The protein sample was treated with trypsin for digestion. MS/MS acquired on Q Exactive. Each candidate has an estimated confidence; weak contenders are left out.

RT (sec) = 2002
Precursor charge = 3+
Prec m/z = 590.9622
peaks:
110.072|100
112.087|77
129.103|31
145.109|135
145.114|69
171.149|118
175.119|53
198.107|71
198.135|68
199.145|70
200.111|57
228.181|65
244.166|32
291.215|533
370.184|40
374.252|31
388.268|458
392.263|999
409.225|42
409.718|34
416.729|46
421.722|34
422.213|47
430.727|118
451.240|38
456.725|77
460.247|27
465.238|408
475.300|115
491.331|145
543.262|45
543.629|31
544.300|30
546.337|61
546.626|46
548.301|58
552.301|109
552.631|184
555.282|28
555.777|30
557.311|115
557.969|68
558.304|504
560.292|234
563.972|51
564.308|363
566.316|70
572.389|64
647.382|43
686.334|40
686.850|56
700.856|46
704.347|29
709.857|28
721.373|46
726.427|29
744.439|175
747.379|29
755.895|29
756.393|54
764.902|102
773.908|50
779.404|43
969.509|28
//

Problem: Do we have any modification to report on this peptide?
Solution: Yes, it carries an iTRAQ 4-plex tag on the N-terminus, phosphorylation on S8 and an iTRAQ 4-plex tag on K14.

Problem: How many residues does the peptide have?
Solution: Peptide length = 14 residues.

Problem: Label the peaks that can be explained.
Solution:
- imm(R-NH3), 112.087
- whole tag, 145.109
- y1, 291.215
- y2, 388.268
- b7-H2O 2+, 421.722
- b7-NH3 2+, 422.213
- b7 2+, 430.727
- b8-H3PO4 2+, 465.238
- y3, 475.300
- b4-NH3, 543.262
- y4, 546.337
- y10-H3PO4 2+, 557.311
- precursor-H3PO4 3+, 558.304
- b4, 560.292
- y5, 647.382
- b6-H2O, 686.334
- y13-H3PO4 2+, 686.850
- b6, 704.347
- y6-H2O, 726.427
- y6, 744.439

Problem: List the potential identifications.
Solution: [iTRAQ4plex]-RGSDGSRS[Phospho]PTASPK[iTRAQ4plex]
Confidence in the match: 0.99
Also possible: none close